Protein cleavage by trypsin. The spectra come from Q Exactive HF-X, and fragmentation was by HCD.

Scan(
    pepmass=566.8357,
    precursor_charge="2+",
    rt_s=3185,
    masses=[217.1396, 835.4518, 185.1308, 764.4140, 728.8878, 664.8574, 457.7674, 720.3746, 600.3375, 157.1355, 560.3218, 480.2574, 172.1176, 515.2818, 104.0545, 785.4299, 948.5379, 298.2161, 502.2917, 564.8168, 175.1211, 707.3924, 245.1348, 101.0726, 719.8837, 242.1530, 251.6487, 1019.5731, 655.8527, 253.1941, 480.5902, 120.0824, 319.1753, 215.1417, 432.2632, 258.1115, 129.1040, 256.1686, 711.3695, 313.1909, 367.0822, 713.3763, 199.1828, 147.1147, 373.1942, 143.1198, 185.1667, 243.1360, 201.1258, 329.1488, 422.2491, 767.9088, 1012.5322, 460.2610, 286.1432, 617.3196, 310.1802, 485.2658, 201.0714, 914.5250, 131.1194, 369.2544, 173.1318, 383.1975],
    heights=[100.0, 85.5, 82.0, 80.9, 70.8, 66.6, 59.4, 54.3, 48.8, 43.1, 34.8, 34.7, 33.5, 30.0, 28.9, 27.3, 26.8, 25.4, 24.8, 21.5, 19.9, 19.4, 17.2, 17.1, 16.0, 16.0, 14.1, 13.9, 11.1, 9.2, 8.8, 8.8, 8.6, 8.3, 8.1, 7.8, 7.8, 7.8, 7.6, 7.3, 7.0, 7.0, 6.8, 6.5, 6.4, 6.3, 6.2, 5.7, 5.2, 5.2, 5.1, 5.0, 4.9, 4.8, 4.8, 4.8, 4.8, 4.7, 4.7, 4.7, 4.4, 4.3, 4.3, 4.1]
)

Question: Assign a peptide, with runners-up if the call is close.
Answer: IAIAGFGALGSR (prob. 99%)

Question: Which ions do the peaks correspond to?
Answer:
m/z 175.1211: y1
m/z 319.1753: y3
m/z 432.2632: y4
m/z 560.3218: y6
m/z 707.3924: y7
m/z 764.4140: y8
m/z 835.4518: y9
m/z 948.5379: y10
m/z 1019.5731: y11
m/z 185.1308: b2
m/z 298.2161: b3
m/z 369.2544: b4
m/z 157.1355: a2
m/z 242.1530: internal IAG
m/z 256.1686: internal AIA
m/z 313.1909: internal AIAG
m/z 120.0824: F immonium

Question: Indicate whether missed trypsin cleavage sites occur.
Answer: It has none.

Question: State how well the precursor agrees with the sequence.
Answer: Theoretical m/z = 566.8273, thus error = +14.8 ppm.

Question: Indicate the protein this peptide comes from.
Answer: 2-dehydropantoate 2-reductase (KII88_01290, A0AB35FX21, Leuconostoc gelidum), residues 3 to 14; the same sequence is also encoded elsewhere (other genes: 2).

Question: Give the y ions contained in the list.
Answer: y1, y3, y4, y6, y7, y8, y9, y10 and y11.